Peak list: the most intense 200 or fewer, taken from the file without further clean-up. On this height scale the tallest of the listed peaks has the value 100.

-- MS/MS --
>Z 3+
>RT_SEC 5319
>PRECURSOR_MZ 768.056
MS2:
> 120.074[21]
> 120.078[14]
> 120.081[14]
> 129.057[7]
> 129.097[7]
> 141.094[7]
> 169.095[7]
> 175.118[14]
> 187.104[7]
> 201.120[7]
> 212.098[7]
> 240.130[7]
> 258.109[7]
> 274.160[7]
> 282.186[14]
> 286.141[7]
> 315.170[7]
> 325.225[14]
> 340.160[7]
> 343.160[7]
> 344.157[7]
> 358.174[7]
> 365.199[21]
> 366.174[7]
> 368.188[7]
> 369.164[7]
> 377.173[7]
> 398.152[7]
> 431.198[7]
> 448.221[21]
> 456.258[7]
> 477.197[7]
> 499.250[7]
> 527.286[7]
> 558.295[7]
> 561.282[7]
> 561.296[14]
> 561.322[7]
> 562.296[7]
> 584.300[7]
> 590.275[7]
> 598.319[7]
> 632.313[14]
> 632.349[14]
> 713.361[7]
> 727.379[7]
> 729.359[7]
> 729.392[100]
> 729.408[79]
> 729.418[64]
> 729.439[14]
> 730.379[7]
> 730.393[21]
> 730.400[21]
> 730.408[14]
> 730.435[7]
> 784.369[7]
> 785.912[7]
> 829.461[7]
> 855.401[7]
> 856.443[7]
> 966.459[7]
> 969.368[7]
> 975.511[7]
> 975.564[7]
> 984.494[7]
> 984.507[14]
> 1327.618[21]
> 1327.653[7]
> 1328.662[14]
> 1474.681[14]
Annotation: y1 +R (175.118) | y3 +SD (377.173) | y4 +A (448.221) | y5 +L (561.296) | y6 +A (632.349) | y7 +P (729.392) | y7(2+) (365.199) | y9 +FV (975.511) | b7 (598.319) | b9 +EG (784.369) | b14 (1327.618) | b15 +F (1474.681) | b11-H2O (966.459) | internal EGA (258.109) | internal GDL (286.141) | internal AVGD (343.160) | internal DDFV (477.197) | immonium F (120.081) | y5 isotope (562.296)
Top hit: AAAVGDLEGAELDDFVPALASDR (90%)
Modifications: none
Formula: C99H156N26O37
Intensity explained: 34%
Bond coverage: 10 of 22
Source protein: 30S ribosomal protein 3, chloroplastic (CHLRE_02g083950v5, A8I8A3)
Position in protein: 128-150
Species: Chlamydomonas reinhardtii
Cleavage: one end was not made by the enzyme

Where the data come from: The origin of the sample is Chlamydomonas reinhardtii. Digestion: trypsin. The instrument used was TripleTOF 5600.